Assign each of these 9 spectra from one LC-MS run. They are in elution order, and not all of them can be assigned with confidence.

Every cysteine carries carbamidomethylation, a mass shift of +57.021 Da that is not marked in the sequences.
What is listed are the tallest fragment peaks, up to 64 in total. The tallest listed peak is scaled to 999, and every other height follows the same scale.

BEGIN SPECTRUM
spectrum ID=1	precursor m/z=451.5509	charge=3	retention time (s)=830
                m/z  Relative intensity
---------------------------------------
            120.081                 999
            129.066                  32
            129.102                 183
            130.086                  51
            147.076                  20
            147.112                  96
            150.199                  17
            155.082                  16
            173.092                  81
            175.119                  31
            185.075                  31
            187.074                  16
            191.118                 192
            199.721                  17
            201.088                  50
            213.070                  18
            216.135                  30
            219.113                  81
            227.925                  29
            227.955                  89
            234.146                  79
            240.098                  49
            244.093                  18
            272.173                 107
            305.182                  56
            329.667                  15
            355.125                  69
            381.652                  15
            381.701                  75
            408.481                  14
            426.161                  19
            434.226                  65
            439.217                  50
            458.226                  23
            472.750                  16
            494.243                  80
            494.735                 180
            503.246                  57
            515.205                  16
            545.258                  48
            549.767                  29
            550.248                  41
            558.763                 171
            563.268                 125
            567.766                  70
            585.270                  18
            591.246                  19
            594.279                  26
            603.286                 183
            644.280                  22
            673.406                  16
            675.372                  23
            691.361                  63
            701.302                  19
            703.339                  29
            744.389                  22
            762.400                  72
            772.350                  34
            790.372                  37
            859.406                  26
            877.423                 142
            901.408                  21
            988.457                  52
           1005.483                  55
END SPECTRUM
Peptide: FAEQDAKEEASK
Estimated probability: 99%
Modifications: none
Monoisotopic mass: 1351.6256 Da
Residues whose order the peaks leave open: none
Annotation: 120.081 [F immonium], 129.102 [y1-H2O], 130.086 [y1-NH3], 147.112 [y1], 173.092 [internal-AE-CO], 191.118 [a2], 201.088 [internal-AE], 216.135 [y2-H2O], 219.113 [b2], 234.146 [y2], 244.093 [internal-QD], 305.182 [y3], 381.701 [y7 2+], 434.226 [y4], 439.217 [y8 2+], 458.226 [internal-AKEE], 494.243 [y9-H2O 2+], 494.735 [y9-NH3 2+], 503.246 [y9 2+], 545.258 [y5-H2O], 558.763 [y10-H2O 2+], 563.268 [y5], 567.766 [y10 2+], 591.246 [b5], 594.279 [y11-H2O 2+], 603.286 [y11 2+], 691.361 [y6], 744.389 [y7-H2O], 762.400 [y7], 790.372 [b7], 859.406 [y8-H2O], 877.423 [y8], 901.408 [b8-H2O], 988.457 [y9-NH3], 1005.483 [y9]

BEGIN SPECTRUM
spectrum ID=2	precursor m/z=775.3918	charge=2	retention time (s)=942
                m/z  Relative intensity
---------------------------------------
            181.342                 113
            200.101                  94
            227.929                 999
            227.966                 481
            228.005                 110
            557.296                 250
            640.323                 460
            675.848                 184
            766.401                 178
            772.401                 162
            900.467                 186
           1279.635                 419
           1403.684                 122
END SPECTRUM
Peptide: QAAPGPQQSQPPTSR
Estimated probability: 90%
Modifications: none
Monoisotopic mass: 1548.7645 Da
Residues whose order the peaks leave open: Q1-A2, P4-Q7, S9-Q10, P11-R15
Annotation: 200.101 [b2], 557.296 [y5], 640.323 [y12 2+], 675.848 [y13 2+], 772.401 [y7], 900.467 [y8], 1279.635 [y12], 1403.684 [y14-H2O]

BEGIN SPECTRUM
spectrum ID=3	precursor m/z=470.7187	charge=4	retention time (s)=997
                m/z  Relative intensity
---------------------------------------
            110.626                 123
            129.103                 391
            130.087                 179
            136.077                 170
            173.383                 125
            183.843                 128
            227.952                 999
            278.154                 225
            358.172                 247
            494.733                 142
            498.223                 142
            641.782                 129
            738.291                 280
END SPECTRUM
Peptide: NKDEKYNHIDESEMK
Estimated probability: 85%
Modifications: none
Monoisotopic mass: 1878.8418 Da
Residues whose order the peaks leave open: N1-D3, E4-N7, H8-I9, D10-E13, M14-K15
Annotation: 129.103 [y1-H2O], 130.087 [y1-NH3], 136.077 [Y immonium], 278.154 [y2], 358.172 [b3], 494.733 [y8 2+], 738.291 [y6]

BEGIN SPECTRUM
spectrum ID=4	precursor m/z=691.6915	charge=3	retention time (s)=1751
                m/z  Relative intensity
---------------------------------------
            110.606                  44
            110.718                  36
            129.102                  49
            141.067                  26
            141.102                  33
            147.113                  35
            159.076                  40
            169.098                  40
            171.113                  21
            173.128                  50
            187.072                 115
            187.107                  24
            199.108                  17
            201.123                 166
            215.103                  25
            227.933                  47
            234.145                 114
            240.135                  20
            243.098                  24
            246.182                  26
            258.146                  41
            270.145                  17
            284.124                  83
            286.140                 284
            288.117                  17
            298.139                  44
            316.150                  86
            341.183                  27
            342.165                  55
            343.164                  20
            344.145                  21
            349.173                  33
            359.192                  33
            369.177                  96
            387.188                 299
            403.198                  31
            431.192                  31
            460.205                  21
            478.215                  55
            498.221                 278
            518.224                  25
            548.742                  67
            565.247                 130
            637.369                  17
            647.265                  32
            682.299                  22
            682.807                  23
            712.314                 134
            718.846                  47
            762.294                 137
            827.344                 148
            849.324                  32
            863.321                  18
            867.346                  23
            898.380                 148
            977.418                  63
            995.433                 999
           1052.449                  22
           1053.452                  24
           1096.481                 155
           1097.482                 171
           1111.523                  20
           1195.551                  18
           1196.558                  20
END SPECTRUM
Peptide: SPNKPLPEVTDEYKNDVK
Estimated probability: 60%
Annotation: 129.102 [y1-H2O], 147.113 [y1], 246.182 [y2], 637.369 [b6], 718.846 [y12 2+], 1111.523 [y9]

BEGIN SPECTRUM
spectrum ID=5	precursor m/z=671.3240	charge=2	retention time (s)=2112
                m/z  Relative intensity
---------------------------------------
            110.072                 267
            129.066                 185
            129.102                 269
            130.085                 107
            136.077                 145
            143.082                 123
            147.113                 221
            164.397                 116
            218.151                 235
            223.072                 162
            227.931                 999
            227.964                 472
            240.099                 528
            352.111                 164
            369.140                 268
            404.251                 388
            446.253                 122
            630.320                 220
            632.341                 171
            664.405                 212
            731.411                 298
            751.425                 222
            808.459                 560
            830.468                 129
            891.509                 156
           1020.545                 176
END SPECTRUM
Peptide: EQEM(+15.99)GSFLSVAK
Estimated probability: 98%
Modifications: oxidation on M4
Monoisotopic mass: 1340.6282 Da
Residues whose order the peaks leave open: E1-M4, G5-S6, F7-L8, S9-V10
Annotation: 129.102 [y1-H2O], 130.085 [y1-NH3], 147.113 [y1], 218.151 [y2], 240.099 [b2-H2O], 369.140 [b3-H2O], 404.251 [y4], 664.405 [y6], 808.459 [y8], 1020.545 [y10-CH4SO]

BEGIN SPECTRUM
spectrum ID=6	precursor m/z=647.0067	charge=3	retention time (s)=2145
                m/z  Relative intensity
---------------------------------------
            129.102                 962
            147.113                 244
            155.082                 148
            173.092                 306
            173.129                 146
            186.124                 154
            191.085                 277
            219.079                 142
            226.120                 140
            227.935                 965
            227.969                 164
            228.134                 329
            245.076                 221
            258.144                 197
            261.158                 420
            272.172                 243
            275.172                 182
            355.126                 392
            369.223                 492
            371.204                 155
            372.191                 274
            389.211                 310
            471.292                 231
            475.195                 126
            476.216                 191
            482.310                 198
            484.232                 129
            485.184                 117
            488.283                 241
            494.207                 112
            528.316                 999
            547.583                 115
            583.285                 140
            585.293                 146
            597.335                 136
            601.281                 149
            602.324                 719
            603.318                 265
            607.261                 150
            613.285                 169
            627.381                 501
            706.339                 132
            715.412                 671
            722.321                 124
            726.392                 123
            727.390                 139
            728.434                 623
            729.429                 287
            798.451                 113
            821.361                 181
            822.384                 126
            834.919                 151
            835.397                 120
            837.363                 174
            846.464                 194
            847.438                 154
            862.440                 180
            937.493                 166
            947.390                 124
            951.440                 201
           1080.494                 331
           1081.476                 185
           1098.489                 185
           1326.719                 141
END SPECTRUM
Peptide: EAGDLKPEEEITVGPVQK
Estimated probability: 90%
Modifications: none
Monoisotopic mass: 1937.9946 Da
Residues whose order the peaks leave open: E1-L5, K6-E10, P15-V16
Annotation: 129.102 [y1-H2O], 147.113 [y1], 173.092 [a2], 258.144 [y2-NH3], 275.172 [y2], 355.126 [b4-H2O], 471.292 [y4], 476.216 [b9-H2O 2+], 485.184 [internal-PEEE], 528.316 [y5], 627.381 [y6], 706.339 [b13 2+], 727.390 [y13 2+], 728.434 [y7], 822.384 [b8-H2O], 951.440 [b9-H2O], 1080.494 [b10-H2O], 1081.476 [b10-NH3], 1098.489 [b10]
Further peaks fit a co-eluting peptide: MSMKEVDEQM(+15.99)LNVQNK, 3+, precursor 647.30. Ions: 219.079 [b2], 261.158 [y2], 389.211 [y3], 488.283 [y4], 602.324 [y5], 607.261 [b5], 715.412 [y6], 862.440 [y7]

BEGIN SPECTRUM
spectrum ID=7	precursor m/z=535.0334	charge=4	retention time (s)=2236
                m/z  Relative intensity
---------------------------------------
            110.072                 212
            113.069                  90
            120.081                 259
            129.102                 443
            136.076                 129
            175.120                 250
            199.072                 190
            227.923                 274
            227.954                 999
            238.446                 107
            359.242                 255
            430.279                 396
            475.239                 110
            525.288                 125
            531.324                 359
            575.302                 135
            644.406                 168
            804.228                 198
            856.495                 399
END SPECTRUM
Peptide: QQVHVEM(+15.99)DVAKPDLTAALR
Estimated probability: 90%
Modifications: oxidation on M7
Monoisotopic mass: 2136.0997 Da
Residues whose order the peaks leave open: Q1-K11, P12-D13, A17-L18
Annotation: 110.072 [H immonium], 175.120 [y1], 359.242 [y3], 430.279 [y4], 475.239 [b4-H2O], 531.324 [y5], 575.302 [b5-NH3], 644.406 [y6], 856.495 [y8]

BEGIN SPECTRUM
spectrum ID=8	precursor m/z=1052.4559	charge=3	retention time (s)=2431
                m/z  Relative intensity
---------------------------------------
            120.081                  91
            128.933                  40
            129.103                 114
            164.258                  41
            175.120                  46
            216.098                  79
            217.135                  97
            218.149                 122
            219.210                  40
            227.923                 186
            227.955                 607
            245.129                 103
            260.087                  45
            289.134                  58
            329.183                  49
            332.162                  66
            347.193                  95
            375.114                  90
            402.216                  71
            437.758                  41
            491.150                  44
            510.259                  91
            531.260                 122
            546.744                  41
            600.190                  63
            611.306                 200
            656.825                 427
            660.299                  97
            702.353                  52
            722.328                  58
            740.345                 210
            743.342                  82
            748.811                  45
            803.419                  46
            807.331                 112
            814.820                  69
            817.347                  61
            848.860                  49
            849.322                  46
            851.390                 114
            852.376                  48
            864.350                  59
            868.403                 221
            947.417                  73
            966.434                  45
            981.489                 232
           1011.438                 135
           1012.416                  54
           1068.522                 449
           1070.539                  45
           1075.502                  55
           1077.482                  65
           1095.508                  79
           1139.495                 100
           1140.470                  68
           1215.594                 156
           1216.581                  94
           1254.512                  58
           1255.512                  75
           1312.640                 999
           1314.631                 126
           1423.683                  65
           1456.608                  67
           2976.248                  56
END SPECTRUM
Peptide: CKLEEM(+15.99)GFQDSDGDSQPFSLQETYEAK
Estimated probability: 95%
Close rivals: CKLEEMGYQDSDGDSQPFSLQETYEAK, 5%
More than one peptide fits the precursor and some of the fragments.
Modifications: oxidation on M6
Monoisotopic mass: 3154.3383 Da
Residues whose order the peaks leave open: C1-K2, S11-D14, S15-Q16, A26-K27
Annotation under the best match: 120.081 [F immonium], 129.103 [y1-H2O], 216.098 [internal-SQ], 217.135 [internal-PF-CO], 218.149 [y2], 245.129 [internal-PF], 260.087 [internal-SDG], 289.134 [b2], 329.183 [y3-H2O], 332.162 [internal-PFS], 347.193 [y3], 375.114 [internal-DSDG], 402.216 [b3], 510.259 [y4], 531.260 [b4], 611.306 [y5], 656.825 [y11 2+], 660.299 [b5], 722.328 [y6-H2O], 740.345 [y6], 743.342 [b6-CH4SO], 807.331 [b6], 814.820 [b14 2+], 849.322 [b15-H2O 2+], 851.390 [y7-NH3], 864.350 [b7], 868.403 [y7], 981.489 [y8], 1011.438 [b8], 1068.522 [y9], 1139.495 [b9], 1215.594 [y10], 1254.512 [b10], 1255.512 [b10 13C], 1312.640 [y11], 1423.683 [y12-NH3]

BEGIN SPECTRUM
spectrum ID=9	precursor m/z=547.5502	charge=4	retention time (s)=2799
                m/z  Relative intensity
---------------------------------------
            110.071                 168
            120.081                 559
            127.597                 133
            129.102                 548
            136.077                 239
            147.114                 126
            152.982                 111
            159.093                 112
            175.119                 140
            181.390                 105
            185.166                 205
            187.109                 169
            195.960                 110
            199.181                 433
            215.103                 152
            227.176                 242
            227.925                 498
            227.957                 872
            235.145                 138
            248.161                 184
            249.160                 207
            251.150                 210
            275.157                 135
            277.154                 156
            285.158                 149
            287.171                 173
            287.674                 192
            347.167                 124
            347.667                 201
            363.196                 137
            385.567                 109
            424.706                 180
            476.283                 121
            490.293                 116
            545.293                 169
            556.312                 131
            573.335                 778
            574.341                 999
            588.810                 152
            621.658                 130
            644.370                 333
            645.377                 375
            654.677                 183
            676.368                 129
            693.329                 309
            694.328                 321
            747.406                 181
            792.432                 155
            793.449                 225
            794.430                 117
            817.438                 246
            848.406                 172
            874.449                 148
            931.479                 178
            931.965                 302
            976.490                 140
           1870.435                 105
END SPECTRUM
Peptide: ILVDVEKVDWDKAWEITK
Estimated probability: 90%
Modifications: none
Monoisotopic mass: 2186.1623 Da
Residues whose order the peaks leave open: D4-D9, W10-K12, E15-I16
Annotation: 129.102 [y1-H2O], 147.114 [y1], 159.093 [W immonium], 199.181 [a2], 227.176 [b2], 248.161 [y2], 490.293 [y4], 588.810 [y9 2+], 676.368 [y5], 747.406 [y6], 931.479 [y15 2+]

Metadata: Species in the dataset: Mus musculus and Heterocephalus glaber. Sample details: extract: in-gel tryptic digest. Protein cleavage by trypsin. Instrument: Orbitrap Exploris 480; fragmentation: HCD.